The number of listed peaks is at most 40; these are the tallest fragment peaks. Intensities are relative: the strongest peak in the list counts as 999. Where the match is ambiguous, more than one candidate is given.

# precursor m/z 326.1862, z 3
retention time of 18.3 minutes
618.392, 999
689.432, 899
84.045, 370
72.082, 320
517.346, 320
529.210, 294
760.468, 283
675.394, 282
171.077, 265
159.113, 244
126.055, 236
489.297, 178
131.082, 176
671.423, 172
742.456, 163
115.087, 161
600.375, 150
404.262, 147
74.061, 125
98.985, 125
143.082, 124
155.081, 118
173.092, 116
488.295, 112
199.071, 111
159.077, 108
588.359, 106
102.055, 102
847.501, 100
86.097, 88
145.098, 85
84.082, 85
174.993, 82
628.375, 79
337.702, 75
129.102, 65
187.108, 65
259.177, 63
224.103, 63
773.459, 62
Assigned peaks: 618.392: y5; 689.432: y6; 84.045: imm. E-H2O; 517.346: y4; 760.468: y7; 131.082: internal SA-CO; 671.423: y6-H2O; 742.456: y7-H2O; 115.087: internal AA-CO; 404.262: y3; 74.061: y1++; 143.082: internal AA; 155.081: internal AT-H2O; 173.092: internal AT; 199.071: b2-H2O; 159.077: internal SA; 102.055: a1; 847.501: y8; 86.097: imm. L/I; 145.098: internal AT-CO; 84.082: imm. K-NH3; 129.102: y1-H2O; 259.177: y4++
Leading candidate: ESAATIRTK
Match confidence: 99%
Other possibilities: -
Modified residues: none
Calculated mass: 975.5349 Da
Matched intensity: 65%
Cleavages seen: 7 of 8
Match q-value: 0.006
Precursor neutral mass: 975.537 Da
Residues whose order the peaks leave open: R7-T8

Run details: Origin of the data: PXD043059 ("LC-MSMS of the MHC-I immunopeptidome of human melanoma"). The specimen is from Homo sapiens. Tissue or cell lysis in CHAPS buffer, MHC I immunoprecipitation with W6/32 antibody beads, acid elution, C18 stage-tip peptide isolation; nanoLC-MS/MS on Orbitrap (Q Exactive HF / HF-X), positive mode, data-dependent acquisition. Experimental condition: extract: MHC class I immunoprecipitated peptides. Take into account that no protease digestion was applied to these peptides.